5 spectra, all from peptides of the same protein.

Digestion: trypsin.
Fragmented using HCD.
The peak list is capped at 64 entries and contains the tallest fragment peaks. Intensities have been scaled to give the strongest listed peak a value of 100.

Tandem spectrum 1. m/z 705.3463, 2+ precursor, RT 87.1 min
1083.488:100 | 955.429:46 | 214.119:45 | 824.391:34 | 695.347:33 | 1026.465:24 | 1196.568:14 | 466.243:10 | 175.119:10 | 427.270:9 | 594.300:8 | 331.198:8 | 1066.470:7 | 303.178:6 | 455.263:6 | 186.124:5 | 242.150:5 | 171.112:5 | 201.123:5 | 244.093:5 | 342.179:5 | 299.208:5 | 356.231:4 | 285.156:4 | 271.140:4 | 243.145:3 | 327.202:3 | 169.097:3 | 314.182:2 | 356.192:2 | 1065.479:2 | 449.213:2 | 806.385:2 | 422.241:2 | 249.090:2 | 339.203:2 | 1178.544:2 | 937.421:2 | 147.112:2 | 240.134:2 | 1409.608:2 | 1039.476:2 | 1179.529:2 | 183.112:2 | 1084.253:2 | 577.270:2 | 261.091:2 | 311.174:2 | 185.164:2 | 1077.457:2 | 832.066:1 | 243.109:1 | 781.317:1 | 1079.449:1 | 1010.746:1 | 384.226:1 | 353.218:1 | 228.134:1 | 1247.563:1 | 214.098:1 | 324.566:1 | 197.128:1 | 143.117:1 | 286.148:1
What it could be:
1) GGVLGAMETQYQR [0.99]
Annotated peaks:
y1 175.119
y2 303.178
y3 466.243
y4 594.300
y5 695.347
y6 824.391
y7 955.429
y8 1026.465
y9 1083.488
y10 1196.568
b3 214.119
b4 327.202
b5 384.226
b6 455.263
y2-NH3 286.148
y3-NH3 449.213
y4-NH3 577.270
y6-H2O 806.385
y7-H2O 937.421
y9-H2O 1065.479
y9-NH3 1066.470
a3 186.124
a4 299.208
a5 356.231
a6 427.270
LG-CO internal 143.117
LG internal 171.112
LGA internal 242.150
ME internal 261.091

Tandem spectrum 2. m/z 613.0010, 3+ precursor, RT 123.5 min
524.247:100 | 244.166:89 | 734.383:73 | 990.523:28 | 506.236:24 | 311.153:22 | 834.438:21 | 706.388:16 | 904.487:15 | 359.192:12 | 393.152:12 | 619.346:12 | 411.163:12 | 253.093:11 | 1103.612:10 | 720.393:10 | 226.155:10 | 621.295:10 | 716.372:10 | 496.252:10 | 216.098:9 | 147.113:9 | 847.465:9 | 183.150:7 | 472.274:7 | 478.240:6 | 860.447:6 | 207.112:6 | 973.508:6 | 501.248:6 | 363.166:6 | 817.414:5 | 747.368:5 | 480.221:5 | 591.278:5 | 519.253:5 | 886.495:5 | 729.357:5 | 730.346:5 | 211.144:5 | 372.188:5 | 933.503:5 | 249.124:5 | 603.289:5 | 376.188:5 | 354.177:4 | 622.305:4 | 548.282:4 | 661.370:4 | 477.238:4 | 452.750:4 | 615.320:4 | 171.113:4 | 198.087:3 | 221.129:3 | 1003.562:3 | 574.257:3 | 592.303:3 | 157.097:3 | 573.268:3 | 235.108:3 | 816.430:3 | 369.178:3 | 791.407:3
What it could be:
1) HDGTLPIIGVNTFIDPK [0.99]
Annotated peaks:
y1 147.113
y2 244.166
y3 359.192
y4 472.274
y5 619.346
y6 720.393
y7 834.438
y8 933.503
y9 990.523
y10 1103.612
b2 253.093
b4 411.163
b5 524.247
b6 621.295
b6++ 311.153
b7 734.383
b8 847.465
b9 904.487
b9++ 452.750
b10 1003.562
y2-H2O 226.155
y7-H2O 816.430
y7-NH3 817.414
y9-NH3 973.508
b4-H2O 393.152
b5-H2O 506.236
b6-H2O 603.289
b7-H2O 716.372
a5 496.252
a7 706.388
GV internal 157.097
IG internal 171.113
LP-CO internal 183.150
NT-H2O internal 198.087
LP internal 211.144
NT internal 216.098
TF-CO internal 221.129
TF internal 249.124
NTF internal 363.166
GVNT internal 372.188
FID internal 376.188

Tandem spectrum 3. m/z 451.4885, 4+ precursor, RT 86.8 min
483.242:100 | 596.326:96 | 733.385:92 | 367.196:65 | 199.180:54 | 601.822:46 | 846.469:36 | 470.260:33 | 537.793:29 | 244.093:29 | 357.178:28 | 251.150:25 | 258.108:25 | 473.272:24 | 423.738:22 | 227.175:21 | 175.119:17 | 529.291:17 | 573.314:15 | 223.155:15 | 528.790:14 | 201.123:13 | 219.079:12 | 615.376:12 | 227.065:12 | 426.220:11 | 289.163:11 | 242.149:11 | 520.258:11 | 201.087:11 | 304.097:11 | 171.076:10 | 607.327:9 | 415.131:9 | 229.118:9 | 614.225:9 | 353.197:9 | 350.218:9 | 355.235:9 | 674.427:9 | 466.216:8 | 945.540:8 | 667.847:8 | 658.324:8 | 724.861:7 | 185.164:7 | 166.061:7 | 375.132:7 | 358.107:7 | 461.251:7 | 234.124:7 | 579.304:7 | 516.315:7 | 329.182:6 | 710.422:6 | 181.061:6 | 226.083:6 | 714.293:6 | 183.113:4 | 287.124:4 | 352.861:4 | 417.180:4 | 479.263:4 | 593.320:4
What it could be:
1) ILQDMGAEVIHLGHNR [0.99]
Annotated peaks:
y1 175.119
y2 289.163
y3 426.220
y4 483.242
y5 596.326
y6 733.385
y6++ 367.196
y7 846.469
y7++ 423.738
y8 945.540
y8++ 473.272
y9++ 537.793
y10++ 573.314
y11++ 601.822
y13++ 724.861
b2 227.175
b3 355.235
b4 470.260
b6 658.324
y4-NH3 466.216
y5-NH3 579.304
y9-H2O++ 528.790
a2 199.180
AE internal 201.087
EV-CO internal 201.123
IH-CO internal 223.155
EV internal 229.118
LQ internal 242.149
QD internal 244.093
IH internal 251.150
GAE internal 258.108
DMG internal 304.097
VIH internal 350.218
LQD internal 357.178
QDM internal 375.132
EVIH internal 479.263
y9-H2O++ isotope 529.291

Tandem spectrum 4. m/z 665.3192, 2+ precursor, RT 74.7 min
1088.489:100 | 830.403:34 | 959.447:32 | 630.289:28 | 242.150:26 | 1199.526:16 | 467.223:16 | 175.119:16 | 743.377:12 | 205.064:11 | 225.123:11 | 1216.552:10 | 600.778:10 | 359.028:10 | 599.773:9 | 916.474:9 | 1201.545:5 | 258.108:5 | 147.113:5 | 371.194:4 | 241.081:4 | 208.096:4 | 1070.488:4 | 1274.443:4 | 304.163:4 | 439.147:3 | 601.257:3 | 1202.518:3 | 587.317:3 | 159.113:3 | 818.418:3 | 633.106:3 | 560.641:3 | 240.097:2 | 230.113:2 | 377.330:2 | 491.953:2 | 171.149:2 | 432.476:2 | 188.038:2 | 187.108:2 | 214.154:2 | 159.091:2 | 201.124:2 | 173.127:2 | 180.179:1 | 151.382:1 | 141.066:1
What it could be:
1) IQEESLYYER [0.99]
Annotated peaks:
y1 175.119
y2 304.163
y3 467.223
y4 630.289
y5 743.377
y6 830.403
y7 959.447
y8 1088.489
y9 1216.552
b2 242.150
b3 371.194
y8-H2O 1070.488
y9-NH3 1199.526
y9-H2O++ 599.773
b2-NH3 225.123
a2 214.154
SL-CO internal 173.127
SL internal 201.124
QE-CO internal 230.113
QE-H2O internal 240.097
QE internal 258.108

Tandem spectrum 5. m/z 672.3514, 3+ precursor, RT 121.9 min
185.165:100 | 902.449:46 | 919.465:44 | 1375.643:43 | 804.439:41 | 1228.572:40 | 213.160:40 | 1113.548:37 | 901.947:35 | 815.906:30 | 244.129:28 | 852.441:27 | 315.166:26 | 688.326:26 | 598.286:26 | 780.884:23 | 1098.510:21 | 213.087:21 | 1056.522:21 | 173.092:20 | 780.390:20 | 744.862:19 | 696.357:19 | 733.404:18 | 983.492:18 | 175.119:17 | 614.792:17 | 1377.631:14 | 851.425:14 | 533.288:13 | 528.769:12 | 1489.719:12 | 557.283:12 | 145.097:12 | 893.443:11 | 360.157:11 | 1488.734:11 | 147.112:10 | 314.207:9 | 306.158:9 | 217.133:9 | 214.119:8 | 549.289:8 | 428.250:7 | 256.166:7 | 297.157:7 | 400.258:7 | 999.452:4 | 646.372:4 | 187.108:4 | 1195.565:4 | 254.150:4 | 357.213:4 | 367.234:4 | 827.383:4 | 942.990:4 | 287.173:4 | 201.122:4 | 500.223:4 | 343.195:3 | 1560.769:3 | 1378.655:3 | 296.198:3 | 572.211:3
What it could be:
1) IVTAAALFDGHDASINIMR [0.99]
Annotated peaks:
y1 175.119
y2 306.158
y4 533.288
y5 646.372
y6 733.404
y7 804.439
y8 919.465
y9 1056.522
y9++ 528.769
y10 1113.548
y10++ 557.283
y11 1228.572
y11++ 614.792
y12 1375.643
y12++ 688.326
y13 1488.734
y13++ 744.862
y14++ 780.390
y15++ 815.906
y16++ 851.425
y17++ 901.947
b2 213.160
b3 314.207
y8-NH3 902.449
y17-NH3++ 893.443
b3-H2O 296.198
b4-H2O 367.234
a2 185.165
TA-CO internal 145.097
TA internal 173.092
VT internal 201.122
AAA internal 214.119
TAA internal 244.129
AAL internal 256.166
SIN-H2O internal 297.157
SIN internal 315.166
VTAA internal 343.195
SINI internal 428.250
Probable second peptide in the scan: FPDMGVFTEATK, 2+, precursor 671.82. Ions: y1 147.112, b3 360.157, y5 549.289, y6 696.357, y8 852.441, y9 983.492, y10 1098.510, y11 1195.565

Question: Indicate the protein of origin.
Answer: Fused isobutyryl-CoA mutase (icmF, A0A162G9V9, Bdellovibrio bacteriovorus).

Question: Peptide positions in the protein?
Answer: IVTAAALFDGHDASINIMR (11-29), ILQDMGAEVIHLGHNR (31-46), GGVLGAMETQYQR (950-962), IQEESLYYER (965-974), HDGTLPIIGVNTFIDPK (977-993).

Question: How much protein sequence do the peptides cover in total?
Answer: 75 of 1080 amino acid residues (7%).